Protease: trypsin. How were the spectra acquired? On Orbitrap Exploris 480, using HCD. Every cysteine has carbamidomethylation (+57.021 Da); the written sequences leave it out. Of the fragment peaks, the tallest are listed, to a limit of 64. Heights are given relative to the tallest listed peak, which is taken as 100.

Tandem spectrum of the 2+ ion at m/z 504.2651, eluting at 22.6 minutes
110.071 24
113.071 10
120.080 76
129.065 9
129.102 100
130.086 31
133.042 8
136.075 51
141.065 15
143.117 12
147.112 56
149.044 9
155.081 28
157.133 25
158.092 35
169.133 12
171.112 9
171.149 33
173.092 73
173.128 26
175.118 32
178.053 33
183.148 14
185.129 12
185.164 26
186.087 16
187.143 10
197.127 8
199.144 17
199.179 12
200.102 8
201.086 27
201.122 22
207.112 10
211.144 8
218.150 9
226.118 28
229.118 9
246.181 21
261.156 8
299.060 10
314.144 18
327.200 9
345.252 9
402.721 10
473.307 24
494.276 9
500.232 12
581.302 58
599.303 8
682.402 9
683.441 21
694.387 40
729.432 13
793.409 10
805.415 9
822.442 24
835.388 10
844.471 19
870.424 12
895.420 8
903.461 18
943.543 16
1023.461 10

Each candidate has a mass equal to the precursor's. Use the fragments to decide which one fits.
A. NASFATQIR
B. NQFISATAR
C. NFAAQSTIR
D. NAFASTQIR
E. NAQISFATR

Answer: E

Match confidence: 99%
Fragment annotation: 120.080: immonium F; 158.092: a2; 175.118: y1; 186.087: b2; 314.144: b3; 402.721: y7-H2O++; 494.276: y4; 581.302: y5; 694.387: y6; 805.415: y7-NH3; 822.442: y7